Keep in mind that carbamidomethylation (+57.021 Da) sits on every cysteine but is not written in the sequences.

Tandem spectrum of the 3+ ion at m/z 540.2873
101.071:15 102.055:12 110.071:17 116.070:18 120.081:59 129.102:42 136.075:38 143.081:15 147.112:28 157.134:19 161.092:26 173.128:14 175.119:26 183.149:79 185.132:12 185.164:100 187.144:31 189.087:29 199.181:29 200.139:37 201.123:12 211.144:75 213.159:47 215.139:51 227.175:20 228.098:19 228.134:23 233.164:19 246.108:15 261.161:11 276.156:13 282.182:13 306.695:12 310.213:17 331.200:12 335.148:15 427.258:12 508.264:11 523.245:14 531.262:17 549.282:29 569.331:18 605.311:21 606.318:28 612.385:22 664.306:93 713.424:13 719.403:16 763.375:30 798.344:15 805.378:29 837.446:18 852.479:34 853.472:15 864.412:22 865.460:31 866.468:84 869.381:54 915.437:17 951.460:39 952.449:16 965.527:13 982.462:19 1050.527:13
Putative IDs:
- STGLPLVSTVDTICR (0.99)
Modified residues: only the fixed ones
Theoretical neutral mass: 1617.8396 Da
Mass error: +0.3 ppm
Bonds covered: 9 of 14
Taxon: Bacteroides intestinalis
Order taken from the database: S1-T2, L4-L6, S8-T9, T12-I13
Fragment matches: y5 = 664.306; y8 = 951.460; y6 = 763.375; b2 = 189.087; y4 = 549.282; y1 = 175.119; a2 = 161.092; b3-H2O = 228.098; b6 = 569.331; internal PLV = 310.213; b3 = 246.108; y2 = 335.148; y9 = 1050.527

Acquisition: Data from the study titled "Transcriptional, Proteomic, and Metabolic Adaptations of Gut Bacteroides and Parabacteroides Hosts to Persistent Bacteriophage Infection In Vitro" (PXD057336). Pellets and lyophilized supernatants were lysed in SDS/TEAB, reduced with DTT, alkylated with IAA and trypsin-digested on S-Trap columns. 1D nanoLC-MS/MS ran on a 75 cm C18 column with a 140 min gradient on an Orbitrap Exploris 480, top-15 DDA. Protease used: trypsin. Instrument used: Orbitrap Exploris 480. Fragmentation used: HCD.